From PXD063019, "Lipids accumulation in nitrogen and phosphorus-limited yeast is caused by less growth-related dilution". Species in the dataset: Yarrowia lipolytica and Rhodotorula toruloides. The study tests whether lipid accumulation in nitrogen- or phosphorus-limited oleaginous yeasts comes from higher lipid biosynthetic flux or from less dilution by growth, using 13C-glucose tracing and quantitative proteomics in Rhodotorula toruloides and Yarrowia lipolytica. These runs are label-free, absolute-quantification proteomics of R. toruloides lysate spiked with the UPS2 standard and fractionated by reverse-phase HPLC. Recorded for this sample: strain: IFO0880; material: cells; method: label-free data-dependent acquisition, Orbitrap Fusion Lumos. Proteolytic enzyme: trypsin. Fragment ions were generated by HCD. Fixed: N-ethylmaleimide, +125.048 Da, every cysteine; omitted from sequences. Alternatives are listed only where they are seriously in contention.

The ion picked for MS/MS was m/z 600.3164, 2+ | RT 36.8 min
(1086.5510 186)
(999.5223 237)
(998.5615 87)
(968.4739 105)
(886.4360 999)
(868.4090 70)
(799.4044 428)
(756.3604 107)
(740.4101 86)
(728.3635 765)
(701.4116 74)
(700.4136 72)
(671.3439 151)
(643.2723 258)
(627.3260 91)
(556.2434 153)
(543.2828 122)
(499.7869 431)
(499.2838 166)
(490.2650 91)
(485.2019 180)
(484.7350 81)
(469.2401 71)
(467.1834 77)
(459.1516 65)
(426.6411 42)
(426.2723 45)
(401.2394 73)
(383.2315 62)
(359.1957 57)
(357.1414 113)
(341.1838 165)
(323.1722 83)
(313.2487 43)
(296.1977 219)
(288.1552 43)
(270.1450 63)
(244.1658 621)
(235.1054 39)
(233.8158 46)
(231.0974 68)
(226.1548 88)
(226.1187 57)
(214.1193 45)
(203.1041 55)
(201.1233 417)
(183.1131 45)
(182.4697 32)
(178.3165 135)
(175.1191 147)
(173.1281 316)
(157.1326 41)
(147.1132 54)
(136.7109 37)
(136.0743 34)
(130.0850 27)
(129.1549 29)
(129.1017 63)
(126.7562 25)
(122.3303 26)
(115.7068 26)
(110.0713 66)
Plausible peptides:
1. LSISAGAGPSDPK - 0.99
PTMs: none; Calculated monoisotopic mass: 1198.6194 Da; Backbone bonds with an ion: 10 of 12; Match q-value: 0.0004; Species: Rhodotorula toruloides; Order not shown by the fragments: A7-G8, P9-S10
Fragment ions:
129.1017,y1-18
130.0850,y1-17
147.1132,y1
173.1281,a2
183.1131,b2-18
201.1233,b2
226.1187,int(AGP)
226.1548,y2-18
244.1658,y2
270.1450,int(SIS-18)
288.1552,int(SIS)
296.1977,b3-18
341.1838,y3-18
357.1414,int(GPSD)
359.1957,y3
383.2315,b4-18
401.2394,b4
543.2828,y5
671.3439,y7
728.3635,y8
799.4044,y9
868.4090,y10-18
886.4360,y10
999.5223,y11
1086.5510,y12